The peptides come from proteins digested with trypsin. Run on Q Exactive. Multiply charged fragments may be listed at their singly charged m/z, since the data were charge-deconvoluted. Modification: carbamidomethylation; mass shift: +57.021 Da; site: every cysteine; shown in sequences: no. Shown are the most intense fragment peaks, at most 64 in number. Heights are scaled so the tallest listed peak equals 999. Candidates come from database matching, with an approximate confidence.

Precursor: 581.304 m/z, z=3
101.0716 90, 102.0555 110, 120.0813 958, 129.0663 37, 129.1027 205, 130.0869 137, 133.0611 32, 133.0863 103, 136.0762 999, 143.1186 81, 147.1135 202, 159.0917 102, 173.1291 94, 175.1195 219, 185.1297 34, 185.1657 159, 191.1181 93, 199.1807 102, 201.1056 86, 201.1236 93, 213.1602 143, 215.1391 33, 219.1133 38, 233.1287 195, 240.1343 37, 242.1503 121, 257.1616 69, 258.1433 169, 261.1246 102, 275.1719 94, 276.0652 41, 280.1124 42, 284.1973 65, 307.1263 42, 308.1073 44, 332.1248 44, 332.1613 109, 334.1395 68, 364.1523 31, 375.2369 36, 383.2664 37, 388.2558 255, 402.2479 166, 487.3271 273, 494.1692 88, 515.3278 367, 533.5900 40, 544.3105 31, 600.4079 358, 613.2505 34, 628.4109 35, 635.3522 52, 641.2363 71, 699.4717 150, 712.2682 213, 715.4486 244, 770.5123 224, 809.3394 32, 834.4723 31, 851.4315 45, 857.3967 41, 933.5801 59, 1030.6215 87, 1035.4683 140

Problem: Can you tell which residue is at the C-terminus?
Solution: K = lysine.

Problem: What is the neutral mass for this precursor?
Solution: Take the m/z, subtract 1.00728, multiply what remains by 3, and you get 1740.890 Da.

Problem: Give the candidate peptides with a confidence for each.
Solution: FADCFAPYAVLVLQK (confidence 0.99)

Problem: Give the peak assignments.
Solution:
- 147.1135: y1+ +K
- 275.1719: y2+ +Q
- 388.2558: y3+ +L
- 487.3271: y4+ +V
- 600.4079: y5+ +L
- 699.4717: y6+ +V
- 770.5123: y7+ +A
- 933.5801: y8+ +Y
- 1030.6215: y9+ +P
- 219.1133: b2+ +FA
- 334.1395: b3+ +D
- 494.1692: b4+ +C
- 641.2363: b5+ +F
- 712.2682: b6+ +A
- 809.3394: b7+ +P
- 129.1027: y1-H2O+
- 130.0869: y1-NH3+
- 257.1616: y2-H2O+
- 258.1433: y2-NH3+
- 201.1056: b2-H2O+
- 191.1181: a2+
- 185.1657: internal VL-CO
- 213.1602: internal VL
- 233.1287: internal PY-CO
- 242.1503: internal LQ
- 261.1246: internal PY
- 276.0652: internal DC
- 280.1124: internal CF-CO
- 284.1973: internal AVL
- 308.1073: internal CF
- 332.1613: internal APY
- 383.2664: internal AVLV
- 544.3105: internal PYAVL
- 101.0716: imm. Q
- 120.0813: imm. F
- 136.0762: imm. Y

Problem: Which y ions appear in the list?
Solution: y1, y2, y3, y4, y5, y6, y7, y8 and y9.